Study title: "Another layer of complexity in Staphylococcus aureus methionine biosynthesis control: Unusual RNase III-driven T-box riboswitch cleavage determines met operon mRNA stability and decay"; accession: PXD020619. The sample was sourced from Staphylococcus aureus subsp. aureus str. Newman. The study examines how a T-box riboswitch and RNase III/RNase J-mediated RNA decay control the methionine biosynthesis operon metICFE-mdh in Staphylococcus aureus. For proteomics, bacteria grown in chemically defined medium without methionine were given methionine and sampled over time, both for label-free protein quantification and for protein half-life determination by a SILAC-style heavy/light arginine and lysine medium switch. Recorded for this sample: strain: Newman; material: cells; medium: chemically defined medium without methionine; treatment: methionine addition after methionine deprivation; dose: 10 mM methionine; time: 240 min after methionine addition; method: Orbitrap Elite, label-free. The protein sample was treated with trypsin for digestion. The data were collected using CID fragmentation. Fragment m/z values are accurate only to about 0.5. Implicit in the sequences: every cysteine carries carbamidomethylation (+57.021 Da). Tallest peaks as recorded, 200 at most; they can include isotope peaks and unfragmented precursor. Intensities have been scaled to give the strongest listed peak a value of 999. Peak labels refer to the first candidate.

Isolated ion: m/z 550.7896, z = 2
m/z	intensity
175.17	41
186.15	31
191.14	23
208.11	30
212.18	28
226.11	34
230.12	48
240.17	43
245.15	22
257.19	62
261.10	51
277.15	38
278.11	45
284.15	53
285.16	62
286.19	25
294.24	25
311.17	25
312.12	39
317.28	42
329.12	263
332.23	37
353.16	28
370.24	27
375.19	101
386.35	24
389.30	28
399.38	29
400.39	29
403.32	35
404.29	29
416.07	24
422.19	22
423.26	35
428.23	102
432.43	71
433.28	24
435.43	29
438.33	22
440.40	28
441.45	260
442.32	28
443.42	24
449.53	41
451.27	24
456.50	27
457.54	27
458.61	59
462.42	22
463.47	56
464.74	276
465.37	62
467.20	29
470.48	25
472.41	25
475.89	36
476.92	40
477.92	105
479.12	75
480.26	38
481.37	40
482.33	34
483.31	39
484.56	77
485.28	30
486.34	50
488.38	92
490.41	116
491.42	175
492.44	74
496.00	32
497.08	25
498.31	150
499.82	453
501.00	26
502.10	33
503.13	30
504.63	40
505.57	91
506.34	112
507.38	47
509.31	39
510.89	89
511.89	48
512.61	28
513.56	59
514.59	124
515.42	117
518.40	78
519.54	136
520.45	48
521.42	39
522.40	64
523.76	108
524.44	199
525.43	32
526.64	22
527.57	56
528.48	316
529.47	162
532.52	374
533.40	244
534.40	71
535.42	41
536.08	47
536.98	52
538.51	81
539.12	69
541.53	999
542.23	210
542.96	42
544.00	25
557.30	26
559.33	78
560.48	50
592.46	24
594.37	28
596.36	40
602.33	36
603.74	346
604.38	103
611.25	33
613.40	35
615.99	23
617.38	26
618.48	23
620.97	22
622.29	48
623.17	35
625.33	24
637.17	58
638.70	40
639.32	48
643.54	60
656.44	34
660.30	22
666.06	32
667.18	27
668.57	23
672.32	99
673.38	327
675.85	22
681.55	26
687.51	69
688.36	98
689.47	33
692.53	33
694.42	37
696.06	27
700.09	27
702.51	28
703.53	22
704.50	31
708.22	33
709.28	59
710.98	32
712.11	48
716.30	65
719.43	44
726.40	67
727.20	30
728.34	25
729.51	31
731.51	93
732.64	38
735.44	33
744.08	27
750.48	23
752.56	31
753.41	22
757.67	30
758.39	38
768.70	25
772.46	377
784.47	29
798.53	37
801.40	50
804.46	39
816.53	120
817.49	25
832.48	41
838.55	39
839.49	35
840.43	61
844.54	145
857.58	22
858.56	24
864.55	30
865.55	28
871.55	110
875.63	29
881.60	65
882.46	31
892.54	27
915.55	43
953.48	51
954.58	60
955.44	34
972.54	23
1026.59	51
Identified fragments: 375.19 -> y3 | 488.38 -> y4 | 559.33 -> y5 | 673.38 -> y6 | 772.46 -> y7 | 871.55 -> y8 | 230.12 -> b2 | 329.12 -> b3 | 428.23 -> b4 | 542.23 -> b5 | 613.40 -> b6 | 726.40 -> b7 | 840.43 -> b8 | 954.58 -> b9 | 311.17 -> b3-H2O | 312.12 -> b3-NH3 | 541.53 -> prec-H2O++ | 727.20 -> b7 13C | 955.44 -> b9 13C
Top hit: NDVVNALNNK 0.99
Mods: none; Calculated monoisotopic mass: 1099.5622 Da; Explained intensity: 23%; Bond coverage: 8 of 9; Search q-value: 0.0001; Protein: Pyridine nucleotide-disulfide oxidoreductase (NWMN_0557, A0A0H3KB76); Position in protein: 72-81; Measured neutral mass: 1099.565 Da